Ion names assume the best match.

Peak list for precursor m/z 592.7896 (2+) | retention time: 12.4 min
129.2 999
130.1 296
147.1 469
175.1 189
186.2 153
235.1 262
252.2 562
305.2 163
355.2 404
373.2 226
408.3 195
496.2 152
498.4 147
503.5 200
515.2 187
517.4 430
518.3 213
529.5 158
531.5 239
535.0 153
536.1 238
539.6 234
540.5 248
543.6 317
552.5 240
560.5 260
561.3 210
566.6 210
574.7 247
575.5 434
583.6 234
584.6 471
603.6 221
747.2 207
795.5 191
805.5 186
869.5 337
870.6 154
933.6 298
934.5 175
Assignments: y(1) (147.1); y(3) (305.2); y(5) (517.4); y(9) (933.6); y(10)++ (536.1); b(2) (252.2); b(4) (408.3); y(1)-H2O (129.2); b(2)-NH3 (235.1)
Assignment: NHGVIM[Oxidation]PDASK (almost certain)
Elemental formula: C49H81N15O17S
Error: -0.8 ppm
Backbone bonds with an ion: 6 of 10
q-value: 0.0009
From protein: methylmalonate-semialdehyde dehydrogenase (CoA acylating) (A0A913X591)
Organism: Exaiptasia diaphana
Neutral mass: 1183.565 Da
Stretches of unproven order: G3-V4, I5-M6, P7-D8, A9-S10

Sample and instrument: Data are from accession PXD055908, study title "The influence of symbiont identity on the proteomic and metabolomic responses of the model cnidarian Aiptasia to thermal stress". The sample under study is from Exaiptasia diaphana. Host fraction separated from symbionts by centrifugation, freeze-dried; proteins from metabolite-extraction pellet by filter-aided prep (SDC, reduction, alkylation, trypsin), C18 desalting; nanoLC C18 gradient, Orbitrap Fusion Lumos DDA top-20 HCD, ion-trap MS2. The sample: material: host tissue fraction (symbionts removed). Protease for the digest: trypsin. The measurements used Orbitrap Fusion Lumos as the mass spectrometer and HCD for fragmentation. Fragment tolerance: 0.5 m/z.